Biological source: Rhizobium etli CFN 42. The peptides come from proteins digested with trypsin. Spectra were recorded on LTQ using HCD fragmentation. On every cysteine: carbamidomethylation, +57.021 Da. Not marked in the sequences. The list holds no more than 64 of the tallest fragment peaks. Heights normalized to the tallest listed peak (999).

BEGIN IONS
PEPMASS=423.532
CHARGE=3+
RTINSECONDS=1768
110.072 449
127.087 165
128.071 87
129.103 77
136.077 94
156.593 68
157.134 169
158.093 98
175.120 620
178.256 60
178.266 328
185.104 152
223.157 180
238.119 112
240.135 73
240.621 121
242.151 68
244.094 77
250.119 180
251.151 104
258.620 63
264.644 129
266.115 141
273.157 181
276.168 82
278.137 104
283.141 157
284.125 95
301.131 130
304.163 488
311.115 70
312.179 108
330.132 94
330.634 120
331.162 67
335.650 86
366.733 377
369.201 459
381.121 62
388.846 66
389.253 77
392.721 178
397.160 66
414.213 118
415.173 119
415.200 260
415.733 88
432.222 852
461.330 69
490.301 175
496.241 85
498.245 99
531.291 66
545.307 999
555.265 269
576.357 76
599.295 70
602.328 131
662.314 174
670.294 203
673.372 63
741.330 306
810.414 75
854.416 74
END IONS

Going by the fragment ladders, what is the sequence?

Precursor m/z 423.532, charge 3+, neutral mass 1267.574 Da.

y ions, from the C-terminus, starting at water plus a proton (19.018):
y1 175.120: +156.102 = R
y2 312.179: +137.059 = H
y3 369.201: +57.022 = G
y4 498.245: +129.044 = E
y5 555.265: +57.020 = G
y6 670.294: +115.029 = tentatively D
y7 741.330: +71.036 = A
y8 854.416: +113.086 = L/I
What remains between the final y ion and the whole peptide (MH+)? 414.17 = residues left unassigned

The b series goes from the N-terminus, and its starting value is a proton (1.007):
b? 415.173: +414.166 = residues left unassigned
b? 599.295: +184.122 = a gap that may be A + L/I (this step gives no order)

These singly charged ions give only part of the sequence: [414.166]LA[115.029]GEGHR. I and L are not distinguished.

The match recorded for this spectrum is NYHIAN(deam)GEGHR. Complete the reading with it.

Gap 414.166 -> NYH (414.165)
Gap 115.029 -> N(deam) (115.027)
The whole peptide comes to 1267.569 Da, against 1267.574 measured.

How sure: secure
Ion assignments:
175.120	y1
369.201	y3
110.072	imm(H)
741.330	y7
555.265	y5
670.294	y6
250.119	a2
185.104	y3 2+
240.621	y4-H2O 2+
415.173	b3
414.213	internal YHI
312.179	y2
278.137	y5 2+
498.245	y4
158.093	y1-NH3
136.077	imm(Y)
335.650	y6 2+
496.241	y9 2+
244.094	internal AN(deam)G
854.416	y8
599.295	b5
156.593	y2 2+
331.162	y9 3+
397.160	b3-H2O